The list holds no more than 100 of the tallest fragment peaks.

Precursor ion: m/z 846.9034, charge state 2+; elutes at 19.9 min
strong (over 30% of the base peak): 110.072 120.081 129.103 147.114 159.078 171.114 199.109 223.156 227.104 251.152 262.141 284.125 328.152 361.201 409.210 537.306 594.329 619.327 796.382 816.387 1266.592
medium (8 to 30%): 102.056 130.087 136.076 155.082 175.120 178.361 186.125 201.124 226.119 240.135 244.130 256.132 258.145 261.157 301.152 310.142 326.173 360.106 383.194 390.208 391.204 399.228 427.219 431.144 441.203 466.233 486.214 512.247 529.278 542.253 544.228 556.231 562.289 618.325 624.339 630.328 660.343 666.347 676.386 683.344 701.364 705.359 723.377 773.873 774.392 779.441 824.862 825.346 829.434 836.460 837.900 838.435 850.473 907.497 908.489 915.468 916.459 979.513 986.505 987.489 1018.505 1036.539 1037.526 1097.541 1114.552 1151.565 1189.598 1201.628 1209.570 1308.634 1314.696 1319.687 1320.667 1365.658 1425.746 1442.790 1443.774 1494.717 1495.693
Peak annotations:
y1: 147.114
y2: 262.141
y3: 409.210
y4: 537.306
y5: 723.377
y6: 836.460
y7: 907.497
y8: 1036.539
y9: 1151.565
y10: 1266.592
y11: 1365.658
y12: 1494.717
y13^2: 796.382
b2: 199.109
b3: 328.152
b4: 427.219
b5: 542.253
y1-H2O: 129.103
y1-NH3: 130.087
y2-H2O: 244.130
y3-H2O: 391.204
y5-H2O: 705.359
b3-H2O: 310.142
a2: 171.114
a4: 399.228
p-H2O^2: 837.900
internal PEV: 326.173
internal DDE: 360.106
internal DDEA: 431.144
internal PEVD: 441.203
internal PEVDD: 556.231
Imm-E: 102.056
Imm-F: 120.081
Peptide call: TPEVDDEALE(+57.02)KFDK 45%; or TPEVDDE(+57.02)ALEKFDK 15%; or TPEVDDEALEK(+57.02)FDK 10%
Same sequence; the site is what is uncertain.
Observed mass: 1691.792 Da

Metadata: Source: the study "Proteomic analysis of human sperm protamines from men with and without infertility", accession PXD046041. The specimen is from Homo sapiens. Recorded for this sample: material: sperm; extract: acid-extracted protamines, gel bands of protamine 1 and 2. Protease: trypsin. The spectra were recorded on Orbitrap Fusion Lumos.